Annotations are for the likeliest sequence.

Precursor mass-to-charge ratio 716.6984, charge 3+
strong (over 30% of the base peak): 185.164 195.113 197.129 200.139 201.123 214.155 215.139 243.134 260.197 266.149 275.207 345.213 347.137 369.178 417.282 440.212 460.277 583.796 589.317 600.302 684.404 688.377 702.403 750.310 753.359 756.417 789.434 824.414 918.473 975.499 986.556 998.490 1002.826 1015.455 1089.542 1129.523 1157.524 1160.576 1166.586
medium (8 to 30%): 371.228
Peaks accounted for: 260.197 -> y2 | 460.277 -> y4 | 589.317 -> y5 | 702.403 -> y6 | 789.434 -> y7 | 918.473 -> y8 | 975.499 -> y9 | 1089.542 -> y10 | 1160.576 -> y11 | 371.228 -> y3-18 | 824.414 -> b8-17 | 214.155 -> a2
Peptide candidates:
1) QIGKDGIEFANGESIEAELK	90%
Elemental formula: C93H150N24O34
Theoretical neutral mass: 2147.0746 Da
Protein: Sulfide-quinone reductase, putative (CT0876, Q8KE17)
Protein positions: 251-270
Precursor neutral mass: 2147.073 Da

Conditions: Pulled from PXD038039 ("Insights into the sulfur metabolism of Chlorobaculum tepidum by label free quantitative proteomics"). Sample from Chlorobaculum tepidum TLS. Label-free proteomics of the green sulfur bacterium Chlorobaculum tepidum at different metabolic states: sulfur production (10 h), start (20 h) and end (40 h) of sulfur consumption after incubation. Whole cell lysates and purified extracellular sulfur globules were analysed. Experimental condition: material: whole cell lysate; time: 40 hours post incubation. Digestion protease: trypsin. Fragmentation mode: HCD.